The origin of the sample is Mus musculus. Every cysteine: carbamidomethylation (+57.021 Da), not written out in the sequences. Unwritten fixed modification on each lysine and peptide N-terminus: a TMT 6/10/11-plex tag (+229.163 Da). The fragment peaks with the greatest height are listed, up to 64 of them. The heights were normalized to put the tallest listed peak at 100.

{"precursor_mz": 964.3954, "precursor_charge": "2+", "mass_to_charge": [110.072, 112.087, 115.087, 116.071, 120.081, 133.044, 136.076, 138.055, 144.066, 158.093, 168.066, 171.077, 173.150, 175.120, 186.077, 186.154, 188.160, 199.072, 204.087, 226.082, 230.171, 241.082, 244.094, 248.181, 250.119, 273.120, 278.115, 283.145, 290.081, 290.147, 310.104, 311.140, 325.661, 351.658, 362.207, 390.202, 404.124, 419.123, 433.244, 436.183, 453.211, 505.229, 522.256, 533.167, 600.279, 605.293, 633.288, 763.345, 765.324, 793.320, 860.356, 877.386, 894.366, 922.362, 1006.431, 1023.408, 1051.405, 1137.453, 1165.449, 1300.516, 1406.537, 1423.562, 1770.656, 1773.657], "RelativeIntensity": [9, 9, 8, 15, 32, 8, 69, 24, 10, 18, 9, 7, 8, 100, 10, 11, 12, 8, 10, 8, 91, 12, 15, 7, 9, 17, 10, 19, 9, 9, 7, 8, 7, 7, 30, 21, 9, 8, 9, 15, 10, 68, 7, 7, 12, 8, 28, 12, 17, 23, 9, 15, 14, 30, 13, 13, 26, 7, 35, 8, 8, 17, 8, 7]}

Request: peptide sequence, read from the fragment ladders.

The precursor's neutral mass is 1926.776 Da, given m/z 964.3954 and charge 2+.

Series: y; read from: C-terminus; start: water plus a proton (19.018):
y1 175.120: +156.102 = R
y2 290.147: +115.027 = a gap consistent with D
y3 453.211: +163.064 = Y
y4 600.279: +147.068 = F
y5 763.345: +163.066 = Y
y6 877.386: +114.041 = N
y7 1006.431: +129.045 = E
y? 1423.562: +417.131 = an unassigned stretch
From the final y ion to the full peptide (MH+): 504.22 = a gap that may be C(+57.02) + D, after taking off the terminal +229.16 (this step gives no order)

b fragments, read from the N-terminus, starting with one proton (1.007):
b1 390.202: +389.195 = C(+57.02) with the terminal +229.16
b2 505.229: +115.027 = D
b3 633.288: +128.059 = Q
b4 793.320: +160.032 = C(+57.02)
b5 922.362: +129.042 = E
b6 1051.405: +129.043 = E
b7 1165.449: +114.044 = N

From these steps alone: CDQCEENYFY<gap 115.027>R.

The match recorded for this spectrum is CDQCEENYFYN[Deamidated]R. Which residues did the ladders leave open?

Gap 115.027 -> N[Deamidated] (115.027)
Calculated mass 1926.772 Da; observed 1926.776 Da.

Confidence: near certain, 99%
Assignments: 112.087 [imm. R-NH3] | 120.081 [imm. F] | 133.044 [imm. C(cam)] | 136.076 [imm. Y] | 158.093 [y1-NH3] | 175.120 [y1] | 230.171 [intact tag] | 244.094 [internal DQ] | 250.119 [internal NY-CO] | 273.120 [y2-NH3] | 278.115 [internal NY] | 283.145 [internal YF-CO] | 290.081 [internal CE] | 290.147 [y2] | 311.140 [internal YF] | 362.207 [a1] | 390.202 [b1] | 404.124 [internal DQC] | 419.123 [internal CEE] | 436.183 [y3-NH3] | 453.211 [y3] | 505.229 [b2] | 533.167 [internal DQCE] | 600.279 [y4] | 605.293 [a3] | 633.288 [b3] | 763.345 [y5] | 765.324 [a4] | 793.320 [b4] | 860.356 [y6-NH3] | 877.386 [y6] | 894.366 [a5] | 922.362 [b5] | 1006.431 [y7] | 1023.408 [a6] | 1051.405 [b6] | 1137.453 [a7] | 1165.449 [b7] | 1406.537 [y10-NH3] | 1423.562 [y10]